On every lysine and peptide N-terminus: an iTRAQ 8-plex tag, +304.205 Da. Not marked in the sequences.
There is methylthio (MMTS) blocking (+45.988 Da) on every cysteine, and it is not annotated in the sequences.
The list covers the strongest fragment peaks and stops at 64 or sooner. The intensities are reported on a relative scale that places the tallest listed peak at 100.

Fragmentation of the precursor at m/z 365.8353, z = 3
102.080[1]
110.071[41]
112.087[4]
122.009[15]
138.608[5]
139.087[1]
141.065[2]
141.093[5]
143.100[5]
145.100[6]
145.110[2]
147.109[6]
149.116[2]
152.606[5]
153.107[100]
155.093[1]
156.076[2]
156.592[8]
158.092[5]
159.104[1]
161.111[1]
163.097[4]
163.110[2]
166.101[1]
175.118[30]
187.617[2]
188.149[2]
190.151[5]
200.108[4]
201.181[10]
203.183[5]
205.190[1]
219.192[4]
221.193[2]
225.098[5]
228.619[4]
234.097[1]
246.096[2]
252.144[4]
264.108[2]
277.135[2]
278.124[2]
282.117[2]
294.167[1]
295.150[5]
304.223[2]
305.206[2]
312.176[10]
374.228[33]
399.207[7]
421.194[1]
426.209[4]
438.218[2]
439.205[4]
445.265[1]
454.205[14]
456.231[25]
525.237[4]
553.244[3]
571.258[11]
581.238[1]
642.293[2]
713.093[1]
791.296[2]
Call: CADGSHR (99%)
Modified residues: only the fixed ones; Theoretical neutral mass: 1094.4904 Da; Mass error: -5.8 ppm; Explained intensity: 44%; Bond coverage: 6 of 6; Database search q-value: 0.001; Precursor neutral mass: 1094.484 Da; Stretches of unproven order: none
Peaks accounted for: 175.118 (y1); 312.176 (y2); 156.592 (y2++); 399.207 (y3); 200.108 (y3++); 456.231 (y4); 228.619 (y4++); 571.258 (y5); 642.293 (y6); 454.205 (b1); 525.237 (b2); 158.092 (y1-NH3); 294.167 (y2-H2O); 295.150 (y2-NH3); 438.218 (y4-H2O); 439.205 (y4-NH3); 553.244 (y5-H2O); 426.209 (a1); 225.098 (internal SH); 264.108 (internal GSH-H2O); 282.117 (internal GSH); 110.071 (immonium H); 112.087 (immonium R-NH3)

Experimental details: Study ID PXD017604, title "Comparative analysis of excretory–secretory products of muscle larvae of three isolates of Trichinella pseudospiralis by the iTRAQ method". The biological source of the sample is Trichinella pseudospiralis. Excretory-secretory products of muscle larvae from three geographic isolates of Trichinella pseudospiralis (Russia, USA, Australia) were compared by iTRAQ-based quantitative proteomics. Each isolate was labelled with two iTRAQ channels, and all six were pooled, so every run holds all isolates. Conditions of this sample: material: excretory-secretory products of muscle larvae; time: muscle larva stage; isolates mixed: USA, Australia, Russia (2 channels each). Proteins were digested with trypsin. Recorded on Q Exactive.